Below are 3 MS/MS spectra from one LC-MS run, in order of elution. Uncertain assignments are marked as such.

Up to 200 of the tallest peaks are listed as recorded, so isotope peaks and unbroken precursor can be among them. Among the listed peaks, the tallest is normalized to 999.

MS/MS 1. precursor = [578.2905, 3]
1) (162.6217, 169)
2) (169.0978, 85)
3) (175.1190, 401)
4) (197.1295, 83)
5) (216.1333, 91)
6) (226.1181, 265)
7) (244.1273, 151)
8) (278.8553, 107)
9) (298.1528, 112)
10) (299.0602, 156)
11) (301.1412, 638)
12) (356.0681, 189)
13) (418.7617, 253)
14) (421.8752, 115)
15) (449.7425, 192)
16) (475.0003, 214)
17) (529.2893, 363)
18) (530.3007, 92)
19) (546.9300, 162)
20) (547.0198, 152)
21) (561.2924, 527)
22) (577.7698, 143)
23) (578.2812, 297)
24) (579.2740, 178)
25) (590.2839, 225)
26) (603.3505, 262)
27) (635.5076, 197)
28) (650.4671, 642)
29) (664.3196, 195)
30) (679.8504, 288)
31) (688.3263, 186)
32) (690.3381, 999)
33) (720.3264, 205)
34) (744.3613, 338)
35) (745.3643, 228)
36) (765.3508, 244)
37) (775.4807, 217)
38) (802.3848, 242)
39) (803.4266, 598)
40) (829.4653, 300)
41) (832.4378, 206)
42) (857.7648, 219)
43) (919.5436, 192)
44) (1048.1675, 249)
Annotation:
175.1190 y1
561.2924 y4
690.3381 y5
803.4266 y6
679.8504 y11++
244.1273 b2
688.3263 b6
802.3848 b7
226.1181 b2-H2O
216.1333 a2
Potential peptides:
* DKMELANQLEEEKR (confident)
Chemical formula: C71H121N21O27S; Precursor error: +2.0 ppm

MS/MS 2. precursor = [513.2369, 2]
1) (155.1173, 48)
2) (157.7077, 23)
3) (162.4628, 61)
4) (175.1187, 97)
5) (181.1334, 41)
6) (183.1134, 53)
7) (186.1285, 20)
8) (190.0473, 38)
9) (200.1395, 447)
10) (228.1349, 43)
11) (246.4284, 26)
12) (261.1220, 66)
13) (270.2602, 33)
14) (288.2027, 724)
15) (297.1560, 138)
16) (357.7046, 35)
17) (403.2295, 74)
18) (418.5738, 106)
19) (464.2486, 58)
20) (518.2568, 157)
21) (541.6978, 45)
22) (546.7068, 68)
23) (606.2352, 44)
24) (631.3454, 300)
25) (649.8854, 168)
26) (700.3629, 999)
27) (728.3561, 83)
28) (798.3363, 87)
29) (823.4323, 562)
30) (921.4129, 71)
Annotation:
175.1187 y1
288.2027 y2
403.2295 y3
518.2568 y4
631.3454 y5
798.3363 y6
228.1349 b2
700.3629 y6-H3PO4
297.1560 b3-H3PO4
200.1395 a2
464.2486 prec-H3PO4++
Potential peptides:
* NLS(ph)LDDLR (confident)
Chemical formula: C39H69N12O18P; Precursor error: +0.2 ppm

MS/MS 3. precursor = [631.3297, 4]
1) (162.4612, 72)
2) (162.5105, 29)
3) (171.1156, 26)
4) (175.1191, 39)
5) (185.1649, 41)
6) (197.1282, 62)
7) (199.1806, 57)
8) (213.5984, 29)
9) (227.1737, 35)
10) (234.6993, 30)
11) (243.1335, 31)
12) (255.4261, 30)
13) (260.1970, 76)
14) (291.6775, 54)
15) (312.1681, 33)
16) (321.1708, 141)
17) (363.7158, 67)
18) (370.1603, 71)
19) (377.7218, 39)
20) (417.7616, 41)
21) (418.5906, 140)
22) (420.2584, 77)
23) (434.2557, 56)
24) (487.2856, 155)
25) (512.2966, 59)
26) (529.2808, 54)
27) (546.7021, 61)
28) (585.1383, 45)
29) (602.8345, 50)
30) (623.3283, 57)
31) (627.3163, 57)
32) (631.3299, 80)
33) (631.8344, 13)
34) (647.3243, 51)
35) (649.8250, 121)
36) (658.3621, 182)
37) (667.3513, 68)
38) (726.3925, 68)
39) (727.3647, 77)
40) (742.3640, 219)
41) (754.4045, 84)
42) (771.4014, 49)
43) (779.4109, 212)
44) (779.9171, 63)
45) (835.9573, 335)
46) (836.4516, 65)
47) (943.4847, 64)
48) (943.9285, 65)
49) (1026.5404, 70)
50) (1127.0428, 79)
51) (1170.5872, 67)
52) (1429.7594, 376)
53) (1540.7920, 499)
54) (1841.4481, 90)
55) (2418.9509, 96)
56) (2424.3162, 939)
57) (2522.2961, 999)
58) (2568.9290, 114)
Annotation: no ion series assigned
Potential peptides: not identified

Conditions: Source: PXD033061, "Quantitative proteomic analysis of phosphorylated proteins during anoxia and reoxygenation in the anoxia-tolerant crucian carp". The sample originates from Carassius carassius. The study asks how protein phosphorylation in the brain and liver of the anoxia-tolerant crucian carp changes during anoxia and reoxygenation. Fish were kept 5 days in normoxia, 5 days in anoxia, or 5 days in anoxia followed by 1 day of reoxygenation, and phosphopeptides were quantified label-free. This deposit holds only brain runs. Conditions of this sample: material: brain; extract: phosphopeptides (TiO2 enrichment). Cleavage enzyme: trypsin. MS used: Q Exactive.